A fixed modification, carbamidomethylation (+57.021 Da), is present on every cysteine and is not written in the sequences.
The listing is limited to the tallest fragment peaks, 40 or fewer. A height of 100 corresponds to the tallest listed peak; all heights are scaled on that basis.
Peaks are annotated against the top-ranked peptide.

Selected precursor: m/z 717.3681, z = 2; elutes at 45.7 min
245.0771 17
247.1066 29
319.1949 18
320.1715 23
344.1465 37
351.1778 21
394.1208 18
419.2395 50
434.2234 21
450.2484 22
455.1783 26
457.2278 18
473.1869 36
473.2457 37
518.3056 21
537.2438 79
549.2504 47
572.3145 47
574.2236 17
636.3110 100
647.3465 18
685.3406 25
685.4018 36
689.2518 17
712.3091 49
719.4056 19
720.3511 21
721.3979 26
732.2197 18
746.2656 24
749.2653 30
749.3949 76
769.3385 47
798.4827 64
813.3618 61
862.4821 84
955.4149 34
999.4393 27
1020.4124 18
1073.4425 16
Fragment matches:
537.2438: y5
636.3110: y6
749.3949: y7
862.4821: y8
344.1465: b3
473.1869: b4
685.3406: b6
473.2457: y5-CH4SO
572.3145: y6-CH4SO
685.4018: y7-CH4SO
798.4827: y8-CH4SO
455.1783: b4-H2O
457.2278: DEVL internal
Sequences that fit:
- EVDEVLLVGGM[+15.9949]TR | 0.99
Modifications: oxidation on M11
Chemical formula: C60H104N16O22S
Monoisotopic mass: 1432.7232 Da
Matched intensity: 48%
Cleavages seen: 6 of 12
Observed mass: 1432.722 Da

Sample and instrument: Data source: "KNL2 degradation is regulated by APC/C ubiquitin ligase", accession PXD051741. Sample source (organism): Arabidopsis thaliana. The sample: extract: IgG bead affinity purification, in-gel tryptic digest. Proteolysis: trypsin. MS used: maXis.